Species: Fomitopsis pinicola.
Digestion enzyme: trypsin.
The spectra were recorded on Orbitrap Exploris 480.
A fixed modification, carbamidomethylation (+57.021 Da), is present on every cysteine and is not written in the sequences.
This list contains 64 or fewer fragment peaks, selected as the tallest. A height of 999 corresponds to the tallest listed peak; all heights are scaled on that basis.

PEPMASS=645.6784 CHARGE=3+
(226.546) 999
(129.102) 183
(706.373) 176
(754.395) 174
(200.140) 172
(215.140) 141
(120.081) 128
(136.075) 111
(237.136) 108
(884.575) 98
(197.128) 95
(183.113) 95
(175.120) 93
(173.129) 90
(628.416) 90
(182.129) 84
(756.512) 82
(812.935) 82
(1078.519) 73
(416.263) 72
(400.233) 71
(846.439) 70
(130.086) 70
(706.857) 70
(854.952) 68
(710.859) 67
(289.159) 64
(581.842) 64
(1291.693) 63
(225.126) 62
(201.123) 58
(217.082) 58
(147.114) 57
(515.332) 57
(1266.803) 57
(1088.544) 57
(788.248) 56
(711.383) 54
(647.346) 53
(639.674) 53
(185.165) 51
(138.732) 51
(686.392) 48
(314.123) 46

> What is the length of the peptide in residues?
17 amino acid residues.

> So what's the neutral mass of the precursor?
M = (m/z − 1.00728) × 3 = 1934.013 Da.

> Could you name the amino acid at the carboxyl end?
That is arginine (R).

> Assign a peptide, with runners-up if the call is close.
#1 QVSLSEEDYQKLVALGR, 0.99

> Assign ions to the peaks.
754.395 [y13 2+], 200.140 [a2], 136.075 [immonium Y], 884.575 [y8], 175.120 [y1], 628.416 [y6], 756.512 [y7], 416.263 [y4], 710.859 [b12 2+], 515.332 [y5], 639.674 [prec-H2O 3+]

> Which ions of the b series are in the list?
b12.